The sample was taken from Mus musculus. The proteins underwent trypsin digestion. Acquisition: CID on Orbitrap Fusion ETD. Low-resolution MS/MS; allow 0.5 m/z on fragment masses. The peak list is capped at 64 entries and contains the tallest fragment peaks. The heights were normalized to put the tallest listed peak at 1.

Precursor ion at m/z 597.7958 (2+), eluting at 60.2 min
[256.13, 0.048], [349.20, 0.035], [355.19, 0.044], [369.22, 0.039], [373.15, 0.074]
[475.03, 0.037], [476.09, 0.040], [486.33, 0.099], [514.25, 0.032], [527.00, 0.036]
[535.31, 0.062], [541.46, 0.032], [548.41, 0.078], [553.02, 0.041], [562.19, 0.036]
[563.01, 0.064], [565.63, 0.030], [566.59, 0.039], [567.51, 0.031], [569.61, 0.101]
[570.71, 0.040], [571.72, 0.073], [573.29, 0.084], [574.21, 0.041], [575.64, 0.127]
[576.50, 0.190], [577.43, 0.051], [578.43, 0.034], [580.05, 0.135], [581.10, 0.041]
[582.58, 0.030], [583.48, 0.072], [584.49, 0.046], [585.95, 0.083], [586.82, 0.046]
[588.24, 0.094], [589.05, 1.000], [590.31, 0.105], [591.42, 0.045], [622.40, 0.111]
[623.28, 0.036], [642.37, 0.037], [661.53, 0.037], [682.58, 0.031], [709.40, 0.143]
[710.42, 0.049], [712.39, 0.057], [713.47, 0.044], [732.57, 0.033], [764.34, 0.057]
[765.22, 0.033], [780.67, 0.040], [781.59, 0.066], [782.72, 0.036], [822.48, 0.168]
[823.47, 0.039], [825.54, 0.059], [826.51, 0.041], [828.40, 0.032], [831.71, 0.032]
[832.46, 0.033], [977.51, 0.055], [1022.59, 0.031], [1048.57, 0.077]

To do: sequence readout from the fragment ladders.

Precursor: m/z 597.7958; charge: 2+; neutral mass: 1193.577 Da.

Starting from water plus a proton (19.018), the y series reads from the C-terminus:
y(n) 349.20: +330.18 = unidentified residues
y(n) 535.31: +186.11 = W
y(n) 622.40: +87.09 = S
y(n) 709.40: +87.00 = S
y(n) 822.48: +113.08 = L/I
y(n) 1022.59: +200.11 = a gap that may be A + E, or L/I + S, or T + V (this step gives no order)
From the end of the y ladder to the whole peptide (MH+): 171.99 = a gap that may be A + T, or D + G (this step gives no order)

b ladder, starting at 1.007 for a proton, read from the N-terminus:
b(n) 373.15: +372.14 = a mass that would fit W + W
b(n) 486.33: +113.18 = L/I
b(n) 573.29: +86.96 = S
b(n) 977.51: +404.22 = unidentified residues
b(n) 1048.57: +71.06 = A
How far from the last b ion to MH+ minus water? 128.00 = K/Q

Joining the ladders at b 977.51 and y 349.20: 131.12 = M

These singly charged ions give only part of the sequence: <171.99><200.11>LSSWMA(K/Q). Each L may be isoleucine.

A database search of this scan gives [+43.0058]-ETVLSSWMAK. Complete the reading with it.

171.99: [+43.0058]-E, 172.048 by calculation
200.11: TV, 200.116 by calculation
Calculated mass 1193.575 Da; observed 1193.577 Da.

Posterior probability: 90%
Annotated peaks: 349.20 (y3) | 535.31 (y4) | 622.40 (y5) | 709.40 (y6) | 822.48 (y7) | 1022.59 (y9) | 373.15 (b3) | 486.33 (b4) | 573.29 (b5) | 977.51 (b8) | 1048.57 (b9) | 256.13 (b2-H2O) | 642.37 (b6-H2O) | 828.40 (b7-H2O) | 589.05 (prec-H2O++) | 574.21 (b5 iso1) | 623.28 (y5 iso1) | 710.42 (y6 iso1) | 823.47 (y7 iso1)